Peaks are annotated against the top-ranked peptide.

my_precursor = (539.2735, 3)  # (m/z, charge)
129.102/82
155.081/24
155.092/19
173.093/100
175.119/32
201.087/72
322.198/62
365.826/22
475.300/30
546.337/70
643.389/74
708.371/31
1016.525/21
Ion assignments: 155.081 (internal GP), 173.093 (a2), 175.119 (y1), 201.087 (b2), 322.198 (y6^2), 475.300 (y4), 546.337 (y5), 643.389 (y6), 708.371 (y14^2)
ID: AEAEKADNSGPAATKR [high, 90%]
Formula: C65H110N22O26; Theoretical neutral mass: 1614.7962 Da; Share of listed intensity explained: 78%; Bond coverage: 5 of 15; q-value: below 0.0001; Organism: Arabidopsis thaliana

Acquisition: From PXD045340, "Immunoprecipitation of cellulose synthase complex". The sample is from Arabidopsis thaliana. Sample details: material: seedlings; genotype: expressing LTi6b-GFP; treatment: control bait LTi6b-GFP; time: 10 days old; extract: GFP-Trap immunoprecipitation, on-bead trypsin digest. Enzyme: trypsin. Data were collected with HCD fragmentation on Q Exactive.